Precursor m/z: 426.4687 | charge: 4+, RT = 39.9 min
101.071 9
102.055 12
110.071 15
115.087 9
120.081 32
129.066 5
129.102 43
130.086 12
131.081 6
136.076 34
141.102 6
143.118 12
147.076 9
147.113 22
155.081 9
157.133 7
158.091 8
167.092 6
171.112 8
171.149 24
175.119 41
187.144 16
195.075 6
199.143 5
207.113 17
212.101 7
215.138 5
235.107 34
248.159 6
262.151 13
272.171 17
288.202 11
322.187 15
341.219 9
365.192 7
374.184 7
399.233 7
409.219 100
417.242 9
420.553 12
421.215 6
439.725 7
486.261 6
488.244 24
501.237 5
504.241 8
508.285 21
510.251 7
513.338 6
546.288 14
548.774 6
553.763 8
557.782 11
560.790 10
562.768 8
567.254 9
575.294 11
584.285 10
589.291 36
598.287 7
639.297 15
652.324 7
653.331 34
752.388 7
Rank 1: VAH[Carbamidomethyl]SDKPGSTSAVSFR (prob. 0.60); alternatively [Carbamidomethyl]-VAHSDKPGSTSAVSFR (prob. 0.25)
Positional isomers that this scan does not fully resolve.
Protein: Vesicle-associated membrane protein-associated protein A (Vapa, Q9WV55) | Location: 206-221 | Species: Mus musculus | Neutral mass: 1701.846 Da
Interpreted peaks for the leading candidate:
* 175.12 = y1
* 322.19 = y2
* 409.22 = y3
* 508.29 = y4
* 171.11 = b2
* 365.19 = b3
* 567.25 = b5
* 562.77 = b11^2
* 598.29 = b12^2
* 510.25 = b15^3
* 158.09 = y1-NH3
* 553.76 = b11-H2O^2
* 143.12 = a2
* 110.07 = Imm-H
* 120.08 = Imm-F

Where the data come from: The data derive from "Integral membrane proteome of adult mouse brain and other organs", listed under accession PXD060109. Species sampled: Mus musculus. Sample details: genotype: wild type; material: lung; extract: integral membrane fraction (carbonate-extracted); time: adult. The peptides come from proteins digested with trypsin.